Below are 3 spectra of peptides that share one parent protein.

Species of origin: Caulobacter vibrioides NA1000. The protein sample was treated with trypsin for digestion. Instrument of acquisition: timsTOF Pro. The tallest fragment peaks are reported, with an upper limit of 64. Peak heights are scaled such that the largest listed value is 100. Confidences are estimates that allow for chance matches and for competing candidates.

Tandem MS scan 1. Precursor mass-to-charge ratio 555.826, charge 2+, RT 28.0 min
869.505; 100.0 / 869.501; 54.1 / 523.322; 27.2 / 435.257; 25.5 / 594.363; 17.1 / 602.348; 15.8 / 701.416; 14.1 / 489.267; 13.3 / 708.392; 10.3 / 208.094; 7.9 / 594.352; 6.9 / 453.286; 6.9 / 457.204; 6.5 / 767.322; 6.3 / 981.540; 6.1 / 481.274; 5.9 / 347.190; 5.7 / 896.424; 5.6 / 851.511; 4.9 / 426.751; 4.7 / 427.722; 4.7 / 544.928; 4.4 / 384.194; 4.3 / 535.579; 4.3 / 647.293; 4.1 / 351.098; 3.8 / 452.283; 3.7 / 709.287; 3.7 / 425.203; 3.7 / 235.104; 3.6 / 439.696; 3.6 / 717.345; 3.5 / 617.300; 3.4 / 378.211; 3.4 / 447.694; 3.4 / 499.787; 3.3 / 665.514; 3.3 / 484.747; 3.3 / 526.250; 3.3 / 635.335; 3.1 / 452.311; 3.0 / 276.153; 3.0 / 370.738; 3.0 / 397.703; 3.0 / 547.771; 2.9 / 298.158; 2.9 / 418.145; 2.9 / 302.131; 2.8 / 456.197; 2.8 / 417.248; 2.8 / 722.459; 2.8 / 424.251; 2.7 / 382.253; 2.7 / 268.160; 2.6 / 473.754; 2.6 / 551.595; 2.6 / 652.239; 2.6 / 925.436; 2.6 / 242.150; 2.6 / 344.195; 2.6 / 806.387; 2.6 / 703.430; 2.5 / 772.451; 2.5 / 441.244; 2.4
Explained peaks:
869.505: y9
523.322: int(PAVLAA)
435.257: y9^2
602.348: y6
701.416: y7
489.267: y5
347.190: y3
452.283: int(PAVLA)
276.153: y2
242.150: b2
772.451: y8
Proposed sequence: LQPAVLAAAKE - firm

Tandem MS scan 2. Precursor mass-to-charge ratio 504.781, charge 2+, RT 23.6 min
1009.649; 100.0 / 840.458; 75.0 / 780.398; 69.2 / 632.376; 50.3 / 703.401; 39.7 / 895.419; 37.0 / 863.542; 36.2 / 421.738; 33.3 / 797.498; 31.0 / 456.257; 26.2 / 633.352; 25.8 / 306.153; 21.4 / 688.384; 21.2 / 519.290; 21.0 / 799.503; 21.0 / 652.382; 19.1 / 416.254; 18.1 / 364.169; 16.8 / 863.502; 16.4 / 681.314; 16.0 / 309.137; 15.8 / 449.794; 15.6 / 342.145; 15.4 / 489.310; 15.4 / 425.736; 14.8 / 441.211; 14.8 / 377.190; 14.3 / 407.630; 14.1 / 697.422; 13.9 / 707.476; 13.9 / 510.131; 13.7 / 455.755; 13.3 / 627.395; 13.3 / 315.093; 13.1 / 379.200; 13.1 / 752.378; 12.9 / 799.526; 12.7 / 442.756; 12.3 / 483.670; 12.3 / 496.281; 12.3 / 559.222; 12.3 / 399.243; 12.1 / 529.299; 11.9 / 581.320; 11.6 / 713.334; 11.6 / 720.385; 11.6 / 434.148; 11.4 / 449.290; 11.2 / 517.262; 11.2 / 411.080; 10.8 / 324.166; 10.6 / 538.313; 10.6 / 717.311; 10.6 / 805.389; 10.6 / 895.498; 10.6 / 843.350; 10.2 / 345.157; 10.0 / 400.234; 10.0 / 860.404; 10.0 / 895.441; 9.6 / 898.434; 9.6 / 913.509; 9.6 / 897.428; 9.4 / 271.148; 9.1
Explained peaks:
840.458: y8
632.376: y6
703.401: y7
456.257: y9^2
306.153: b3
519.290: y5
377.190: b4
Proposed sequence: PAHALSASVR - firm

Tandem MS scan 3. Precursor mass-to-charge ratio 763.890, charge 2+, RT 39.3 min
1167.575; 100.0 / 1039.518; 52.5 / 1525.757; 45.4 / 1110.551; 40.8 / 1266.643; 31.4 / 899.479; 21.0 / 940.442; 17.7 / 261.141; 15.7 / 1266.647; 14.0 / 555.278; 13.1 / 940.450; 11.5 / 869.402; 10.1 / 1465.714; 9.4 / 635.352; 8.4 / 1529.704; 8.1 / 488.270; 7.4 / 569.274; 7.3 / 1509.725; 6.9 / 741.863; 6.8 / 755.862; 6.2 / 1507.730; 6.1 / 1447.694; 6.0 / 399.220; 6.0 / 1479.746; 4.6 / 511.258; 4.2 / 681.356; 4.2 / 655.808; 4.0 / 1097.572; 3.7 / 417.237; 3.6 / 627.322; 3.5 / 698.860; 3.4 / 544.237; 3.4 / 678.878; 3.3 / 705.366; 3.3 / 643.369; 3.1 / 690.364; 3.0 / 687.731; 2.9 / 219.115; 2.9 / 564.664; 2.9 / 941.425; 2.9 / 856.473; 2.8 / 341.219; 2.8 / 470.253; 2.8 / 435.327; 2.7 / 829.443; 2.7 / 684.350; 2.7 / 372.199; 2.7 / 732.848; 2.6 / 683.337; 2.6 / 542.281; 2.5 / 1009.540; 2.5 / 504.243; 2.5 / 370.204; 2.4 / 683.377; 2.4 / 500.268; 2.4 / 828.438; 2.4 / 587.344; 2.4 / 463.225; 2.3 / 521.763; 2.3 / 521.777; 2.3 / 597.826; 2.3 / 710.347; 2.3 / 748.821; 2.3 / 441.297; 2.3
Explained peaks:
1167.575: b13
1039.518: b11
1110.551: b12
1266.643: b14
261.141: y2
940.450: b10
869.402: b9
488.270: y5
399.220: y4-18
511.258: b11-18^2
681.356: b15-18^2
417.237: y4
690.364: b15^2
341.219: int(AGVL)
470.253: y5-18
683.337: b7
587.344: y6
Proposed sequence: RGSPADVDAAVAGVLE - firm

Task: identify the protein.
Histidinol dehydrogenase (hisD, Q9A5V1).

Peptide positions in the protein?
RGSPADVDAAVAGVLE (23-38), LQPAVLAAAKE (165-175), PAHALSASVR (414-423).

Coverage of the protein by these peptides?
The protein has 428 residues and they cover 37 of them (9%).